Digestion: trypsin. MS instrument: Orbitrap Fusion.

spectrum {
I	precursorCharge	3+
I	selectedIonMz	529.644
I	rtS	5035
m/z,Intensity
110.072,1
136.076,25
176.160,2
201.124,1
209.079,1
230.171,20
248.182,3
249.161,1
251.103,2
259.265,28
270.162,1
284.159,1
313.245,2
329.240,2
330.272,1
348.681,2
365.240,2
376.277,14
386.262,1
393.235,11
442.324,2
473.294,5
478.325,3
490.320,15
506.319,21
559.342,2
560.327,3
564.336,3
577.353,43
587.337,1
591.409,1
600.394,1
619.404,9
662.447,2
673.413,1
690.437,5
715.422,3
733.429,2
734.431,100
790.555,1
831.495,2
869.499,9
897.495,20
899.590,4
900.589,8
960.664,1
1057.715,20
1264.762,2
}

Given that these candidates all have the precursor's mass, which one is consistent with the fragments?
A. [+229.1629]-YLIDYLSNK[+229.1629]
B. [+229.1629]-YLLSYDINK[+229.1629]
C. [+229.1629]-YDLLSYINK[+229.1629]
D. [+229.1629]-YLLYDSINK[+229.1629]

Answer: A
Per candidate, the matched b and y ions number 9 for A, 6 for B, 4 for C and 7 for D.

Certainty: 99%
Ions assigned: 136.076 imm Y; 201.124 internal LS; 230.171 whole tag; 365.240 a1; 376.277 y1; 393.235 b1; 473.294 y2-NH3; 478.325 a2; 490.320 y2; 506.319 b2; 559.342 y3-H2O; 560.327 y3-NH3; 577.353 y3; 591.409 a3; 619.404 b3; 673.413 y4-NH3; 690.437 y4; 734.431 b4; 869.499 a5; 897.495 b5